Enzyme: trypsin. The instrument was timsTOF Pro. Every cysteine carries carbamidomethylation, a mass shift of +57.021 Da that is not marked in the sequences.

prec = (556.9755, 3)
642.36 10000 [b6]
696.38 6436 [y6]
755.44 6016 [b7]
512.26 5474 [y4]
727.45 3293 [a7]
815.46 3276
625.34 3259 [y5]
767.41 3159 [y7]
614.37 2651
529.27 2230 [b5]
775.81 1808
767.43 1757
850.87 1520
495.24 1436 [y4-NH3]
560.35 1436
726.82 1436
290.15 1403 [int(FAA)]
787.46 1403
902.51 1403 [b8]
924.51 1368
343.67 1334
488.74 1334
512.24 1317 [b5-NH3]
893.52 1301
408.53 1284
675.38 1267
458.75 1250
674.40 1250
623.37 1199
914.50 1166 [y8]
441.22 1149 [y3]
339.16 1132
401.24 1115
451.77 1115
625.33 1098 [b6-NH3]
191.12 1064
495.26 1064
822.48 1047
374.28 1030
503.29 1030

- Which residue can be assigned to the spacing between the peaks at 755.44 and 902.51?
  The spacing comes out at 147.07. That corresponds to phenylalanine (F), residue mass 147.07.

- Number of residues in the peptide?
  It contains 15 residues.

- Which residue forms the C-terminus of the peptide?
  Residue: arginine (R).

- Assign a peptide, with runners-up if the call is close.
  DRTGVLIFAALAEHR
Assignment confidence: 0.99

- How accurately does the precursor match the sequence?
  Using the theoretical m/z of 556.9775, one obtains an error of -3.6 ppm.

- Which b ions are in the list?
  b5, b6, b7 and b8.

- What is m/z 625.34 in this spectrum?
  The peak at m/z 625.34 is y5: the last 5 residues (LAEHR), charge 1+.